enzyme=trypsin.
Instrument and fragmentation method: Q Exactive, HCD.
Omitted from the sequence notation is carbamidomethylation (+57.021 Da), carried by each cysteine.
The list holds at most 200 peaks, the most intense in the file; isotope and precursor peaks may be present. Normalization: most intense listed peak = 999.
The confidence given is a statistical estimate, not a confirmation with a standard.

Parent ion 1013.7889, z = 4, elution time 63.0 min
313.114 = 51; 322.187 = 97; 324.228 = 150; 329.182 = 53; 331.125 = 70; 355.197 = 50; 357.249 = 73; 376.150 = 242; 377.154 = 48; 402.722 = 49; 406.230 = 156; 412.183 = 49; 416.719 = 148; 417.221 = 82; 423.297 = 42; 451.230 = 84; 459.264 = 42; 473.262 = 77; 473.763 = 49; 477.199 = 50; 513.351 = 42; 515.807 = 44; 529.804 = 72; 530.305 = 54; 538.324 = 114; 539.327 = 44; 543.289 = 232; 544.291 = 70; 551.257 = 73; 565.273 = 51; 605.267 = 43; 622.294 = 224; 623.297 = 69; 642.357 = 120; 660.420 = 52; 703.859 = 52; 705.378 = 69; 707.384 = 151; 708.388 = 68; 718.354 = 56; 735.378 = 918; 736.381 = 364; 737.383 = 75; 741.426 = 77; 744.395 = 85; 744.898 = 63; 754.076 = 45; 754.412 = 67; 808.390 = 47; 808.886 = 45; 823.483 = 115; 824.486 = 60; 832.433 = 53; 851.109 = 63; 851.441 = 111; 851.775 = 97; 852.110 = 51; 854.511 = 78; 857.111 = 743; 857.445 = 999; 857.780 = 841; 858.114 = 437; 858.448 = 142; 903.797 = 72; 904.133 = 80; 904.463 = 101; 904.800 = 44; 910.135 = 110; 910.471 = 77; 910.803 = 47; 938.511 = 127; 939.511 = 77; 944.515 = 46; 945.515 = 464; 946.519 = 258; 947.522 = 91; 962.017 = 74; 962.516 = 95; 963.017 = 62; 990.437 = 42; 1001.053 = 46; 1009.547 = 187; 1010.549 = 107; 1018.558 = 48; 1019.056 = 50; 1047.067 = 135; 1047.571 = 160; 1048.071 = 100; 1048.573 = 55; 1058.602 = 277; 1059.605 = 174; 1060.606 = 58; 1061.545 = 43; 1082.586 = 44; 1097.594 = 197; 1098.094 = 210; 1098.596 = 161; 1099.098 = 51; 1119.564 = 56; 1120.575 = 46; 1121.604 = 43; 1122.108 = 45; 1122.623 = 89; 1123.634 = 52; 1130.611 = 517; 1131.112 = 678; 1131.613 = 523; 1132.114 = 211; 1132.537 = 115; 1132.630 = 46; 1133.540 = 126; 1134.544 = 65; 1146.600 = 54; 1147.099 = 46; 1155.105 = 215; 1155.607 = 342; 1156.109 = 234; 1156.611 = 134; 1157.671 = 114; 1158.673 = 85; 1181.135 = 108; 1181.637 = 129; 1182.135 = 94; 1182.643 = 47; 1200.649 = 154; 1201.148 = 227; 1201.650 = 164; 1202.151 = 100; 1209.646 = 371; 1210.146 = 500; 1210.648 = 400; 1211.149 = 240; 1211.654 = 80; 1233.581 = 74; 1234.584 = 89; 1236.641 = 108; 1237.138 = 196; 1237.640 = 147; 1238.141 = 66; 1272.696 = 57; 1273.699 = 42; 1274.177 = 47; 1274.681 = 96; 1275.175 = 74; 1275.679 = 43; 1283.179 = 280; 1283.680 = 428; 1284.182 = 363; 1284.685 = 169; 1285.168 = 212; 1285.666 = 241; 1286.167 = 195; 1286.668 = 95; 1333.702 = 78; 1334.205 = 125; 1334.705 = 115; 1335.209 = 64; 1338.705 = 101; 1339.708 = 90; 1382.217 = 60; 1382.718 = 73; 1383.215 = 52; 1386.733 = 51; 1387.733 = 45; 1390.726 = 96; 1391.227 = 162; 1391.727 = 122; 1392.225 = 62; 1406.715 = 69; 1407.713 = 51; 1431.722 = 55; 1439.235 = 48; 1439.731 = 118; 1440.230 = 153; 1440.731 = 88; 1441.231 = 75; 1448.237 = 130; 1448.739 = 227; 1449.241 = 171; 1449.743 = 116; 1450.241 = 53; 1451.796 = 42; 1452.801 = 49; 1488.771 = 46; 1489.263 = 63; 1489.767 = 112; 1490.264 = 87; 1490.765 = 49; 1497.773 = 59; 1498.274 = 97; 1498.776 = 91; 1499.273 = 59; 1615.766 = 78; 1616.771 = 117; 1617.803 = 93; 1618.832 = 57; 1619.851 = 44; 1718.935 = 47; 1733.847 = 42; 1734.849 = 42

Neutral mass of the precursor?
That works out to 4051.126 Da: (m/z − 1.00728) × 4.

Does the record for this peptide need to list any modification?
No reportable modification.

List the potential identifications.
IAHENGIPLIVDNTFGTPYLIRPFEFGADIVVHSATK, 0.99

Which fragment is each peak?
m/z 313.11: internal DNT-H2O
m/z 322.19: b3
m/z 324.23: internal IPL
m/z 331.13: internal DNT
m/z 406.23: y4
m/z 416.72: b8++
m/z 417.22: b8++ isotope
m/z 423.30: internal PLIV
m/z 451.23: b4
m/z 473.26: b9++
m/z 473.76: b9++ isotope
m/z 529.80: b10++
m/z 530.31: b10++ isotope
m/z 538.32: internal PLIVD
m/z 539.33: internal PLIVD isotope
m/z 543.29: y5
m/z 544.29: y5 isotope
m/z 565.27: b5
m/z 605.27: b6-NH3
m/z 622.29: b6
m/z 623.30: b6 isotope
m/z 642.36: y6
m/z 707.38: a7
m/z 708.39: a7 isotope
m/z 718.35: b7-NH3
m/z 735.38: b7
m/z 736.38: b7 isotope
m/z 737.38: b7 2nd isotope
m/z 741.43: y7
m/z 744.40: b14++
m/z 744.90: b14++ isotope
m/z 754.08: y20+++
m/z 754.41: y20+++ isotope
m/z 832.43: b8
m/z 854.51: y8
m/z 945.52: b9
m/z 946.52: b9 isotope
m/z 947.52: b9 2nd isotope
m/z 1058.60: b10
m/z 1059.61: b10 isotope
m/z 1060.61: b10 2nd isotope
m/z 1097.59: y11
m/z 1098.60: y11 isotope
m/z 1121.60: y20-H2O++
m/z 1122.11: y20-H2O++ isotope
m/z 1130.61: y20++
m/z 1131.11: y20++ isotope
m/z 1131.61: y20++ 2nd isotope
m/z 1132.11: y20++ 3rd isotope
m/z 1157.67: b11
m/z 1158.67: b11 isotope
m/z 1181.14: y21++
m/z 1181.64: y21++ isotope
m/z 1182.14: y21++ 2nd isotope
m/z 1182.64: y21++ 3rd isotope
m/z 1200.65: y22-H2O++
m/z 1201.15: y22-H2O++ isotope
m/z 1201.65: y22-H2O++ 2nd isotope
m/z 1202.15: y22-H2O++ 3rd isotope
m/z 1209.65: y22++
m/z 1210.15: y22++ isotope
m/z 1210.65: y22++ 2nd isotope
m/z 1211.15: y22++ 3rd isotope
m/z 1272.70: b12
m/z 1273.70: b12 isotope
m/z 1274.18: y23-H2O++
m/z 1274.68: y23-H2O++ isotope
m/z 1275.18: y23-H2O++ 2nd isotope
m/z 1275.68: y23-H2O++ 3rd isotope
m/z 1283.18: y23++
m/z 1283.68: y23++ isotope
m/z 1284.18: y23++ 2nd isotope
m/z 1284.69: y23++ 3rd isotope
m/z 1333.70: y24++
m/z 1334.21: y24++ isotope
m/z 1334.71: y24++ 2nd isotope
m/z 1335.21: y24++ 3rd isotope
m/z 1382.22: y25-NH3++
m/z 1382.72: y25-NH3++ isotope
m/z 1383.22: y25-NH3++ 2nd isotope
m/z 1386.73: b13
m/z 1387.73: b13 isotope
m/z 1390.73: y25++
m/z 1391.23: y25++ isotope
m/z 1391.73: y25++ 2nd isotope
m/z 1392.23: y25++ 3rd isotope
m/z 1439.24: y26-H2O++
m/z 1439.73: y26-NH3++
m/z 1440.23: y26-NH3++ isotope
m/z 1440.73: y26-NH3++ 2nd isotope
m/z 1441.23: y26-NH3++ 3rd isotope
m/z 1448.24: y26++
m/z 1448.74: y26++ isotope
m/z 1449.24: y26++ 2nd isotope
m/z 1449.74: y26++ 3rd isotope
m/z 1488.77: y27-H2O++
m/z 1489.26: y27-H2O++ isotope
m/z 1489.77: y27-H2O++ 2nd isotope
m/z 1490.26: y27-H2O++ 3rd isotope
m/z 1497.77: y27++
m/z 1498.27: y27++ isotope
m/z 1498.78: y27++ 2nd isotope
m/z 1499.27: y27++ 3rd isotope

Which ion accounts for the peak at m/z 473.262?
The annotation at m/z 473.262 is b9++, which stands for the first 9 residues (IAHENGIPL), charge 2+.

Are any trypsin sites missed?
Zero.